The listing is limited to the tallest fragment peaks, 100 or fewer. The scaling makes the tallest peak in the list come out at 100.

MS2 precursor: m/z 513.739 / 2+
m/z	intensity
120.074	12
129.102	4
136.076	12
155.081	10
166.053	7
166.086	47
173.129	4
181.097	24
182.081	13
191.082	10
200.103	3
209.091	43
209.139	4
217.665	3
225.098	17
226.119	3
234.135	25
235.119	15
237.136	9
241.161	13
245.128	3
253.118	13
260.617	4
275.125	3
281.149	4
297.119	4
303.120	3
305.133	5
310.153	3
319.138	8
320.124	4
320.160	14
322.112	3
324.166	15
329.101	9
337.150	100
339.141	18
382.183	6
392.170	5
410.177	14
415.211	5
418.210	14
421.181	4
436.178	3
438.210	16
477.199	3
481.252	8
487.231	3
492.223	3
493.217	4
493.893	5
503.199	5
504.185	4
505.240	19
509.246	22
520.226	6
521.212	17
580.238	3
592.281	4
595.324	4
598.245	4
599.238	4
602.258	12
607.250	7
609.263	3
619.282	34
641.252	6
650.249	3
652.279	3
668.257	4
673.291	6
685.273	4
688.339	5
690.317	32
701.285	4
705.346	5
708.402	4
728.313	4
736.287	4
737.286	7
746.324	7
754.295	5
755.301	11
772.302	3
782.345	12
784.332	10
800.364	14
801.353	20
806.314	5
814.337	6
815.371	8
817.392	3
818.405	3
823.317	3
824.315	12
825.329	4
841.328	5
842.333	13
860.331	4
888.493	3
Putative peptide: [-17.0265]-QPQANSHVY (confidence 0.99)
Modified residues: cyclisation to pyroglutamate on the N-terminus | Calculated mass: 1025.4567 Da | Intensity explained: 46% | Protein match: Retinoblastoma-like protein 1 (RBL1, P28749) | Location: 871-879 | Measured neutral mass: 1025.463 Da
Fragment matches: 136.08 -> Y immonium, 181.10 -> a2, 182.08 -> y1, 191.08 -> b2-H2O, 209.09 -> b2, 281.15 -> y2, 319.14 -> b3-H2O, 320.12 -> b3-NH3, 324.17 -> SHV internal, 337.15 -> b3, 339.14 -> NSH internal, 410.18 -> ANSH internal, 418.21 -> y3, 438.21 -> NSHV internal, 487.23 -> y4-H2O, 505.24 -> y4, 602.26 -> y5-NH3, 609.26 -> b6, 619.28 -> y5, 673.29 -> y6-NH3, 690.32 -> y6, 728.31 -> b7-H2O, 746.32 -> b7, 800.36 -> y7-H2O, 801.35 -> y7-NH3

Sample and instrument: The biological source of the sample is Homo sapiens. Sample conditions: strain: C1R.B*35:01; material: B-lymphoblastoid cells; genotype: transfected with HLA-B*35:01; treatment: uninfected; extract: HLA class I peptides immunopurified with W6/32 antibody; fraction: pool 6. The workflow contained no protease digestion step. What were the spectra measured on? Q Exactive.